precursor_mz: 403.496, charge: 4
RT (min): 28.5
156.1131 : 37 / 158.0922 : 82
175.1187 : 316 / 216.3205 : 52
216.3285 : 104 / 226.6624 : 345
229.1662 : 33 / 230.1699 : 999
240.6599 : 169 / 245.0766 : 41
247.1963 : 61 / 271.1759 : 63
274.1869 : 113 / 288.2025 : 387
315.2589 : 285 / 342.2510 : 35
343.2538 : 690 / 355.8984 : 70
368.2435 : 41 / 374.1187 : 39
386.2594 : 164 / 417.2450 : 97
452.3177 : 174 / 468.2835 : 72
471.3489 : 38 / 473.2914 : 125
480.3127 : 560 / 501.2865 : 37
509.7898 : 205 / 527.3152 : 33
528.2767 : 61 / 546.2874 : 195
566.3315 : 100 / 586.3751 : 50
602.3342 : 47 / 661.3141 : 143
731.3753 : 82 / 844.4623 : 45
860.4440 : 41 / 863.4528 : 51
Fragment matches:
175.1187,y1 +R
288.2025,y2 +I
417.2450,y3 +E
546.2874,y4 +E
661.3141,y5 +D
509.7898,y6²⁺ +K[TMT6plex]
566.3315,y7²⁺ +L
343.2538,b1 +[TMT6plex]-L
480.3127,b2 +H
240.6599,b2²⁺
355.8984,b5³⁺ +LK[TMT6plex]D
158.0922,y1-NH3
271.1759,y2-NH3
528.2767,y4-H2O
315.2589,a1
452.3177,a2
245.0766,int. DE
374.1187,int. DEE
471.3489,int. LK[TMT6plex]
473.2914,int. K[TMT6plex]D
586.3751,int. LK[TMT6plex]D
602.3342,int. K[TMT6plex]DE
731.3753,int. K[TMT6plex]DEE
230.1699,tag ion
Possible peptides:
1. [TMT6plex]-LHLK[TMT6plex]DEEIR (99%)
Modifications: a TMT 6/10/11-plex tag on the N-terminus and a TMT 6/10/11-plex tag on K4
Chemical formula: C66[13C]8H125N17[15N]2O20
Calculated mass: 1609.9557 Da
Share of listed intensity explained: 80%
Bonds covered: 8 of 8
Source protein: Hemocyanin type 1 (A0A7R6RYX0)
Termini: one end was not made by the enzyme
Residues the ladder does not order: none

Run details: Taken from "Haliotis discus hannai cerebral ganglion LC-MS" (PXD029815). Material from Haliotis discus hannai was analysed. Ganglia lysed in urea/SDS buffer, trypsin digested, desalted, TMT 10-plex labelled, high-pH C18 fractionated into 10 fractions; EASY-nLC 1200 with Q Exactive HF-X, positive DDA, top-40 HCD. Sample details: run type: fraction series; material: cerebral ganglion; time of day: 00:00 (group D) and 12:00 (group L) mixed in TMT set. Proteins were proteolysed with trypsin. Tandem mass spectra were obtained by HCD.